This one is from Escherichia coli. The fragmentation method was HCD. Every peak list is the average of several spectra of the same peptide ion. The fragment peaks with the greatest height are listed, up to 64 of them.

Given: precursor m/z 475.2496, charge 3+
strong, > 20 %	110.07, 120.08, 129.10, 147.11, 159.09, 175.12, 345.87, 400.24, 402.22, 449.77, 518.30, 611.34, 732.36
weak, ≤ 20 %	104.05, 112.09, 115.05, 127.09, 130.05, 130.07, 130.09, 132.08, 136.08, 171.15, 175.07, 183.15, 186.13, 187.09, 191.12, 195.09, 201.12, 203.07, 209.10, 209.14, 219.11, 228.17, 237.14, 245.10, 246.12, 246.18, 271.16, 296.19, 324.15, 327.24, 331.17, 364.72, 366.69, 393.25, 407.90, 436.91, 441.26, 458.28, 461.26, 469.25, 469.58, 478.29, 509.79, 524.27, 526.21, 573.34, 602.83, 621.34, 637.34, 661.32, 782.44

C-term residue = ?
R, that is, arginine.

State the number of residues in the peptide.
11 amino acid residues.

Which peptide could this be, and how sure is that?
DSWHVAHIFRR
Assignment confidence: confident, 99%
Other possibilities: none found

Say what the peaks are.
{"y8++": 518.30, "imm W": 159.09, "imm H": 110.07, "y7++": 449.77, "y1": 175.12, "y8+++": 345.87, "y6++": 400.24, "y9++": 611.34, "imm F": 120.08, "a2": 175.07, "y9+++": 407.90, "y10+++": 436.91, "y8-NH3++": 509.79, "precursor-NH3+++": 469.58, "precursor-H2O+++": 469.25, "internal-HV-CO": 209.14, "internal-HV": 237.14, "internal-WH": 324.15, "y5++": 364.72, "y6-NH3": 782.44, "imm R-NH3": 112.09, "y3": 478.29, "b2": 203.07, "y7-NH3++": 441.26, "y4++": 296.19, "b4": 526.21, "internal-AH": 209.10, "y9-NH3++": 602.83, "y3-NH3": 461.26}